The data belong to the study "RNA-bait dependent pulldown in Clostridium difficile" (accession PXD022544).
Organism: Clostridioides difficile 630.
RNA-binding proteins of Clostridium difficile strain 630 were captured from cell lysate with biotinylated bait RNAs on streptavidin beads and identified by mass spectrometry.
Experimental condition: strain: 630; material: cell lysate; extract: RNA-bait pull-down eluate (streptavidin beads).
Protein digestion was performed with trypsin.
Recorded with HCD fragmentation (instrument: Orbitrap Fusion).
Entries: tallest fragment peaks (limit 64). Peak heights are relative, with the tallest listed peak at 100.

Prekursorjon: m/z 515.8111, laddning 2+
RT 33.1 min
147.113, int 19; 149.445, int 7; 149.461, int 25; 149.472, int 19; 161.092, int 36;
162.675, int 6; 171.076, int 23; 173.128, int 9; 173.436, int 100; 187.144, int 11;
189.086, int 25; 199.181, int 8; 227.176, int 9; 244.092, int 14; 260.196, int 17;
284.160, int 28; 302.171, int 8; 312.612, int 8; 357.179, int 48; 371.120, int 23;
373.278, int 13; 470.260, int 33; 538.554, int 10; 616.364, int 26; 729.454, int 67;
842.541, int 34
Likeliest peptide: STLLNELIK
Reliability: very high, 99%
Alternatives: none close
Mods: none; Formula: C46H83N11O15; Monoisotopic mass: 1029.6070 Da; Matched intensity: 57%; Backbone bonds with an ion: 6 of 8; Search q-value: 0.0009; Source protein: GTPase HflX (hflX, Q189Y8); Location: 215-223; Precursor neutral mass: 1029.608 Da; Order taken from the database: S1-T2, N5-E6
Assignments: y1 147.113, y2 260.196, y3 373.278, y5 616.364, y6 729.454, y7 842.541, b2 189.086, b3 302.171, b2-H2O 171.076, b3-H2O 284.160, a2 161.092, internal LL-CO 199.181, internal LL 227.176, internal NE 244.092, internal LLNE 470.260